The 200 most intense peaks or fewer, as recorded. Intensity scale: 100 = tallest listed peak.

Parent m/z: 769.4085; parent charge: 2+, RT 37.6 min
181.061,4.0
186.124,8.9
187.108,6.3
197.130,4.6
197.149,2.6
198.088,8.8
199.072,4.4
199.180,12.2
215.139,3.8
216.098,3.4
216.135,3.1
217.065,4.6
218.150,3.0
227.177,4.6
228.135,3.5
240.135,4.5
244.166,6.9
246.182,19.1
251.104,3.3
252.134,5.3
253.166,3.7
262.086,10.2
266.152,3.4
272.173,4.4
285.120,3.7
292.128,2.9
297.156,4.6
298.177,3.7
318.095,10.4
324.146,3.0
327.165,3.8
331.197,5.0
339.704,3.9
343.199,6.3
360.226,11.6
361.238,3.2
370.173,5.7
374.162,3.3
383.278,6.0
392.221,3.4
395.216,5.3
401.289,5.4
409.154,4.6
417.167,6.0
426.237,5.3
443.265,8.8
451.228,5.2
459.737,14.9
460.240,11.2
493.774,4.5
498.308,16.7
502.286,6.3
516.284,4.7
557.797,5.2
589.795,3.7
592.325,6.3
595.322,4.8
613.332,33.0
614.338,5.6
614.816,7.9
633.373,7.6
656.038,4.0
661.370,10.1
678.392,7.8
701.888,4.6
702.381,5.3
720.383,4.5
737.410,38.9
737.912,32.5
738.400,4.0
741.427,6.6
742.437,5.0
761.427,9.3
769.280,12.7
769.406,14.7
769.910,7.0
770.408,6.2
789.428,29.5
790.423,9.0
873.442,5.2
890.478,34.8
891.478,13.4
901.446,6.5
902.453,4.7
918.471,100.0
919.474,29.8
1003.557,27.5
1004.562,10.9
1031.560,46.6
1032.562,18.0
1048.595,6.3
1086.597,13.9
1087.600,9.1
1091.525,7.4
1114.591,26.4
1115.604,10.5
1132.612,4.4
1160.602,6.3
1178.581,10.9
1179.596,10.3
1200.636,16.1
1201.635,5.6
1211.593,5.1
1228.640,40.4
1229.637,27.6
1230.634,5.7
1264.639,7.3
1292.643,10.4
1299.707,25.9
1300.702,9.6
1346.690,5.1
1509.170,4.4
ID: LLRDYQELM[Oxidation]NVK
Match confidence: 99%
Elemental formula: C67H112N18O21S; Monoisotopic mass: 1536.7970 Da; Mass error: +3.5 ppm; Share of listed intensity explained: 61%; Bonds covered: 9 of 11; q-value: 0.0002; Measured neutral mass: 1536.802 Da; Stretches of unproven order: V11-K12
Annotated peaks: 918.47 -> b7 | 1031.56 -> b8 | 1228.64 -> b10-CH4SO | 737.41 -> p-CH4SO^2+ | 890.48 -> a7 | 737.91 -> p-CH4SO^2+ 13C | 919.47 -> b7 13C | 789.43 -> b6 | 1229.64 -> b10-CH4SO 13C | 1003.56 -> a8 | 1114.59 -> b9-CH4SO | 246.18 -> y2 | 1032.56 -> b8 13C | 498.31 -> b4 | 459.74 -> b7^2+ | 769.41 -> p^2+ | 891.48 -> a7 13C | 199.18 -> a2 | 360.23 -> y3 | 460.24 -> b7^2+ 13C | 1178.58 -> b9 | 1004.56 -> a8 13C | 1115.60 -> b9-CH4SO 13C | 1292.64 -> b10 | 661.37 -> b5 | 443.27 -> y4-CH4SO | 633.37 -> a5 | 1264.64 -> a10 | 769.91 -> p^2+ 13C | 901.45 -> b7-NH3 | 343.20 -> y3-NH3 | 1160.60 -> b9-H2O | 770.41 -> p^2+ 13C2 | 383.28 -> b3 | 1230.63 -> b10-CH4SO 13C2 | 395.22 -> b6^2+ | 451.23 -> b7-NH3^2+ | 902.45 -> b7-NH3 13C | 516.28 -> b8^2+ | 227.18 -> b2 | 589.80 -> b9^2+

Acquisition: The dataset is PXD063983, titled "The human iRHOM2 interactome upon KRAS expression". The sample comes from Homo sapiens. Experimental condition: material: cells (anti-HA immunoprecipitate); genotype: HA-iRhom2 wild type; treatment: GFP control; medium: DMEM high glucose with 10% FBS; extract: anti-HA pull-down, on-bead tryptic digest. Digest: trypsin. The mass spectrometer used was Q Exactive, with HCD as the fragmentation method.